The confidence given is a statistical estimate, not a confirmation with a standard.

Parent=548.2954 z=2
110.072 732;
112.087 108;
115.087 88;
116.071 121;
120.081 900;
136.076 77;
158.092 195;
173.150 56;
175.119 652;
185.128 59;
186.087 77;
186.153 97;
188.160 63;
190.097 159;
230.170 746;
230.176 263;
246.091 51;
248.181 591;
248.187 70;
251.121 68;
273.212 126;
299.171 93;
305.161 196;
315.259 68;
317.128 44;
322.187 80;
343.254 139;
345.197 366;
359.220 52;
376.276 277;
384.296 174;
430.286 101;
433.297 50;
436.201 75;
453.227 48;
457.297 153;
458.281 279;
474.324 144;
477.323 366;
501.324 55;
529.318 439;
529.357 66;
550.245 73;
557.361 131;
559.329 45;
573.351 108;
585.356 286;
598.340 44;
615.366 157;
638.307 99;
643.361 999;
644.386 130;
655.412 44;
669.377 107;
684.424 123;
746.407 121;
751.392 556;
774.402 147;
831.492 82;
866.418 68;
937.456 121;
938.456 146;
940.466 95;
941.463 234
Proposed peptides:
1. [+229.1629]-DLANMFR: 0.99
Modified residues: a TMT 6/10/11-plex tag on the N-terminus
Elemental formula: C45[13C]4H79N12[15N]O13S
Precursor error: +1.5 ppm
Protein match: NmrA-like family domain-containing protein 1 (NMRAL1, Q9HBL8)
Species: Homo sapiens
Residues the ladder does not order: none
Peaks accounted for: 112.087 R-NH3 immonium, 120.081 F immonium, 158.092 y1-NH3+, 175.119 y1+, 185.128 LA internal, 186.087 AN internal, 230.170 cleaved tag, 246.091 NM internal, 299.171 LAN internal, 305.161 y2-NH3+, 317.128 ANM internal, 322.187 y2+, 345.197 b1+, 430.286 a2+, 436.201 y3-NH3+, 453.227 y3+, 458.281 b2+, 501.324 a3+, 529.318 b3+, 550.245 y4-NH3+, 615.366 a4+, 638.307 y5+, 643.361 b4+, 746.407 a5+, 751.392 y6+, 774.402 b5+

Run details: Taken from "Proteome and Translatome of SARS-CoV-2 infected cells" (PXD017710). The sample derives from Homo sapiens. Methanol/chloroform precipitation, urea lysis, LysC/trypsin digestion, C18 SepPak desalting, TMT labelling, pooling, high-pH reversed-phase fractionation (8 fractions); Q Exactive HF. The sample: run type: fraction series; material: cells; fraction: 6. The peptides come from proteins digested with trypsin. Instrument = Q Exactive HF; fragmentation = HCD.